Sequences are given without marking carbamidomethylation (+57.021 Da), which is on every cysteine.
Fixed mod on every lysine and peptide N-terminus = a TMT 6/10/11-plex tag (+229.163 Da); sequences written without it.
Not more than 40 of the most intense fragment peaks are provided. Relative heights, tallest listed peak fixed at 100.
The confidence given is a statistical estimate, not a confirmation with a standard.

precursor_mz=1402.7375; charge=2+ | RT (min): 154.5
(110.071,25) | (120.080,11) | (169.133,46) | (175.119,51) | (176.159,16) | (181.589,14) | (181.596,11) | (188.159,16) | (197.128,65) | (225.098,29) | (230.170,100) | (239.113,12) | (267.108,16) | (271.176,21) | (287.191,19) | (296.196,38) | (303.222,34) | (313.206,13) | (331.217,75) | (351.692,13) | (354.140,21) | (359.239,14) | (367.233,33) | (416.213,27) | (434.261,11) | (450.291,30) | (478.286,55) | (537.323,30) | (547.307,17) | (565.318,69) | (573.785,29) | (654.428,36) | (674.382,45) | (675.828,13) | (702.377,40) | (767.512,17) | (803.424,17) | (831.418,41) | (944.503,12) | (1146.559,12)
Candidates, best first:
* TFSHELSDFGLESTAGEIPVVAIR, 90%
Modifications: only the fixed ones | Molecular formula: C123[13C]4H199N30[15N]O40 | Monoisotopic mass: 2803.4595 Da | Mass error: +0.3 ppm | Intensity explained: 85% | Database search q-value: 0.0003 | Precursor neutral mass: 2803.460 Da
Annotation:
110.07: H immonium
120.08: F immonium
169.13: int PV-CO
175.12: y(1)+
197.13: int PV
225.10: int SH
230.17: tag ion
239.11: int HE-CO
267.11: int HE
271.18: y(2)-NH3+
296.20: int PVV
303.22: a(1)+
331.22: b(1)+
354.14: int SHE
359.24: y(3)+
367.23: int PVVA
450.29: a(2)+
478.29: b(2)+
537.32: a(3)+
547.31: b(3)-H2O+
565.32: b(3)+
654.43: y(6)+
674.38: a(4)+
702.38: b(4)+
767.51: y(7)+
803.42: a(5)+
831.42: b(5)+
944.50: b(6)+
1146.56: b(8)+

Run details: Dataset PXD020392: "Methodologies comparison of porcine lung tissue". Derived from Sus scrofa domesticus. Sample conditions: material: lung tissue; tmt mix: control and hydrogen sulfide inhalation lung samples; fraction: fraction 4. The sample was digested using trypsin. Measured on Orbitrap Fusion Lumos (HCD).